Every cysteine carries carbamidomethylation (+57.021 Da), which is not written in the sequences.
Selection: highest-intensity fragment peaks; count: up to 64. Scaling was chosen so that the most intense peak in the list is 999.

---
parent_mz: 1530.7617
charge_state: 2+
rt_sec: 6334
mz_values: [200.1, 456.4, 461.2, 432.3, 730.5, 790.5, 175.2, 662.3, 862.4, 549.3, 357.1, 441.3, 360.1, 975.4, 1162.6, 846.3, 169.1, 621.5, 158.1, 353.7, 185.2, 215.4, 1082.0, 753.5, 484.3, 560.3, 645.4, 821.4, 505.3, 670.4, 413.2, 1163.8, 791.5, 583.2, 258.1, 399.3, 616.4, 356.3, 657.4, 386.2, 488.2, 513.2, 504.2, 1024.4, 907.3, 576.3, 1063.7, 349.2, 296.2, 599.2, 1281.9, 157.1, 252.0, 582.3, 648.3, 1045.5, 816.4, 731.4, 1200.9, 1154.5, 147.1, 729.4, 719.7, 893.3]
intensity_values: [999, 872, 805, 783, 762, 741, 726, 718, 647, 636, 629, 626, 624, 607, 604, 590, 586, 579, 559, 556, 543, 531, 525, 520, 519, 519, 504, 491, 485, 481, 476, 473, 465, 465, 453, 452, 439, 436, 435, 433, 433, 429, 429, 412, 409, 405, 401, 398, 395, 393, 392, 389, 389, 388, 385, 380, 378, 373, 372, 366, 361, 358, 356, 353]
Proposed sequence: IASNFDVFDFELSGQDITSIASLETGKR
Assignment confidence: fairly high, 90%
Could also be: none found
Mods: none | Chemical formula: C135H210N34O47 | Mass error: +0.0 ppm | Explained intensity: 20% | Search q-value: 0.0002 | Protein match: Aldo-keto reductase MSMEG_2408/MSMEI_2347 (MSMEG_2408, A0QV10) | Species: Mycolicibacterium smegmatis | Order not shown by the fragments: I1-A2, S3-N4, F5-D6, V7-I17, T18-A21, S22-E24, G26-K27
Fragment assignments: y1 at 175.2 | y3 at 360.1 | y4 at 461.2 | y7 at 790.5 | y11 at 1162.6 | b2 at 185.2 | b4 at 386.2 | b6 at 648.3 | b7-H2O at 729.4 | a2 or y1-H2O at 157.1 | y7 13C at 791.5 | y11 13C at 1163.8

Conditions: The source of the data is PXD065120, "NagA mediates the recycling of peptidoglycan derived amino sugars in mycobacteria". The sample was obtained from Mycolicibacterium smegmatis. Experimental condition: material: whole cells; medium: Middlebrook 7H9; time: mid-exponential phase (OD600 0.8); genotype: nagA deletion mutant. Protein digestion was performed with trypsin. MS used: Orbitrap Fusion. MS2 resolution: low (0.5 m/z tolerance).